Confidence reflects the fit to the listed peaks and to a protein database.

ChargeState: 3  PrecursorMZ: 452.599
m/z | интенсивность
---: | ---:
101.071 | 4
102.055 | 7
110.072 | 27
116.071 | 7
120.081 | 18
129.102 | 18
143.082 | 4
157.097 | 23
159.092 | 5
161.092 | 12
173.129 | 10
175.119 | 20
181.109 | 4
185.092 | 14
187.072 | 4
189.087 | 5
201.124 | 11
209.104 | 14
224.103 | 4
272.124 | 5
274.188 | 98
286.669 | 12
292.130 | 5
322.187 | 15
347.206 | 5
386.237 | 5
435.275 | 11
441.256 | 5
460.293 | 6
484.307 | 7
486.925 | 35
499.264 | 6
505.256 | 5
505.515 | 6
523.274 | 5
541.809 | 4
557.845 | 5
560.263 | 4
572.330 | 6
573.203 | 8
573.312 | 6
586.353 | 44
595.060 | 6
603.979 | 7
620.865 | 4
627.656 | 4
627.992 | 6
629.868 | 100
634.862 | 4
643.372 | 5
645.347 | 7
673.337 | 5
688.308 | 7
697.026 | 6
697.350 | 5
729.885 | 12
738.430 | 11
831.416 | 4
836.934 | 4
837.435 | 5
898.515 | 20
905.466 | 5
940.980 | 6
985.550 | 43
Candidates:
#1 PSGFVLPIRDVR | confident
Monoisotopic mass: 1354.7721 Da; Intensity explained: 45%; Bonds covered: 6 of 11; Stretches of unproven order: V5-D10
Peak annotations: 120.081 [F immonium]; 157.097 [a2]; 175.119 [y1]; 185.092 [b2]; 224.103 [b3-H2O]; 274.188 [y2]; 292.130 [SGF internal]; 484.307 [y8^2]; 541.809 [b10^2]; 557.845 [y9^2]; 586.353 [y10^2]; 620.865 [y11-H2O^2]; 629.868 [y11^2]; 738.430 [y6-NH3]

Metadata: The sample: material: tempeh; extract: SDS lysate, S-Trap tryptic peptides. Proteins were cut into peptides with trypsin. The peptide ions were fragmented by HCD; the mass spectrometer was Orbitrap Exploris 480.